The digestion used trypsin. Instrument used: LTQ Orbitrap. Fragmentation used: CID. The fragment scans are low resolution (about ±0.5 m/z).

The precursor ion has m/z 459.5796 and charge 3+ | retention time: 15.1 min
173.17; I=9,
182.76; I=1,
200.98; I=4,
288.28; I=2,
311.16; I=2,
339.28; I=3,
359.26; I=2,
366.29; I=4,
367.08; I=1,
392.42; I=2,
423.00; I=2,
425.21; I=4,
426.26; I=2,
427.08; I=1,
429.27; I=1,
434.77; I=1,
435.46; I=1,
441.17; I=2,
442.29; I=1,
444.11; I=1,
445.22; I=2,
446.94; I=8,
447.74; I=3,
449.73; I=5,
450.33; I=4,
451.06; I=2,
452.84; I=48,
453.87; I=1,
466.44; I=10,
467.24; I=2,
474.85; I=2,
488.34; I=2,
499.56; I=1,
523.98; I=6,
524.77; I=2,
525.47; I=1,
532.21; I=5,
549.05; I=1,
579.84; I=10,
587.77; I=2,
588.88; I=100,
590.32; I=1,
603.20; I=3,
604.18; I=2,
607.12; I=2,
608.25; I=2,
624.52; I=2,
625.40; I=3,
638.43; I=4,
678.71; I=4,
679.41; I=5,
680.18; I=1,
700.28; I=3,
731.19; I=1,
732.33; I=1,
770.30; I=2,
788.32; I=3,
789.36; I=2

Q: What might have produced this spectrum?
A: TVLDRDIEKC(cam)K, 98%

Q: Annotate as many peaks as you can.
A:
173.17	a2+
200.98	b2+
339.28	y5++
474.85	y7++
532.21	y8++
579.84	y9-H2O++
588.88	y9++
638.43	y10++
700.28	b6+

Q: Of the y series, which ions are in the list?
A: y5, y7, y8, y9 and y10.

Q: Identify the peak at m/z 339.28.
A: That peak, m/z 339.28, is y5++: the last 5 residues (IEKCK), charge 2+.